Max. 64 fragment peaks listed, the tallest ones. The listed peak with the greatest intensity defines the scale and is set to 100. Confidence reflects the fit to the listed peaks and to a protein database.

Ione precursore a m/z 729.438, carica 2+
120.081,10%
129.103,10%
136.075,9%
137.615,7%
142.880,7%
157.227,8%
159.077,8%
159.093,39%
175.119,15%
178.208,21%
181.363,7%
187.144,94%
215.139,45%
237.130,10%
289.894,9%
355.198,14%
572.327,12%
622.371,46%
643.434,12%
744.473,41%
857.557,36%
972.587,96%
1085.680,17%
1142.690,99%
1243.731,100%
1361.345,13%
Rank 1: TLTGLDLTQVLKR (99%)
Modified residues: none; Calculated mass: 1456.8613 Da; Matched intensity: 78%; Protein: Flotillin-2 isoform X1 (LOC113503171, A0A7E5WJD3); Position in protein: 406-418; Organism: Trichoplusia ni; Precursor neutral mass: 1456.861 Da; Residues whose order the peaks leave open: T1-L2, T8-K12
Fragment assignments: 159.077 -> TG internal, 175.119 -> y1, 187.144 -> a2, 215.139 -> b2, 355.198 -> b4-H2O, 622.371 -> y11^2, 744.473 -> y6, 857.557 -> y7, 972.587 -> y8, 1085.680 -> y9, 1142.690 -> y10, 1243.731 -> y11

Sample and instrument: Species in the dataset: Spodoptera frugiperda and Trichoplusia ni. Recorded for this sample: strain: High Five; material: cells; extract: tryptic peptides, high pH reversed-phase prefractionated; method: MaxQuant Andromeda peak list, HCD FTMS. Peptides were produced with trypsin as the protease. Fragment m/z values are singly charged equivalents where a charge could be assigned, and as recorded otherwise.